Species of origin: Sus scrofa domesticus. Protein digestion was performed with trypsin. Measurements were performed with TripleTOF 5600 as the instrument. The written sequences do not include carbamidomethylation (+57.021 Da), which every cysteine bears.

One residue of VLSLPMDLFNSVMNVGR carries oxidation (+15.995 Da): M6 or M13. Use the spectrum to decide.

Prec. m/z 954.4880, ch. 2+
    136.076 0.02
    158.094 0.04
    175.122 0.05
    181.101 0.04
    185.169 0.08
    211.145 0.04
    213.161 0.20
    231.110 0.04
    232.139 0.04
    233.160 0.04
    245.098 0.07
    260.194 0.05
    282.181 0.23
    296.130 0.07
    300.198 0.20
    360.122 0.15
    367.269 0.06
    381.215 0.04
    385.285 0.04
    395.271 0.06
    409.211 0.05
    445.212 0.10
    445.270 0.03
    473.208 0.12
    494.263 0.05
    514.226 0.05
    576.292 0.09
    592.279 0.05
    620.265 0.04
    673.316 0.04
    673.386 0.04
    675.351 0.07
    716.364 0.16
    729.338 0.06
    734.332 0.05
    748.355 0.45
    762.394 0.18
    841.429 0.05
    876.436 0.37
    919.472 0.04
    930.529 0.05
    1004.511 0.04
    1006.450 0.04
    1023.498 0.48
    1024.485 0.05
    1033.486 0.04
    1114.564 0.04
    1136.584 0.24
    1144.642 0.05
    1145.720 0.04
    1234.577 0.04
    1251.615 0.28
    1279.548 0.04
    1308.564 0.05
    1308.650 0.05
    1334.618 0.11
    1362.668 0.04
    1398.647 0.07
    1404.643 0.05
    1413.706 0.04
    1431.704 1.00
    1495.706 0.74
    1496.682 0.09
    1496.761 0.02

Take y8 at 876.436, y9 at 1023.498 and y11 at 1251.615: this evidence fits M6 and not M13. The location is M6: VLSLPM[+15.9949]DLFNSVMNVGR.

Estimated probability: 0.99
Explained peaks:
  158.094 y1-NH3
  175.122 y1
  211.145 internal LP
  213.161 b2
  232.139 y2
  282.181 b3-H2O
  360.122 internal PM[+15.9949]D
  395.271 b4-H2O
  445.212 internal SLPM[+15.9949]
  473.208 internal LPM[+15.9949]D
  576.292 y5
  675.351 y6
  748.355 y13 2+
  762.394 y7
  876.436 y8
  1023.498 y9
  1136.584 y10
  1234.577 y11-NH3
  1251.615 y11
  1398.647 y12
  1431.704 y13-CH4SO
  1495.706 y13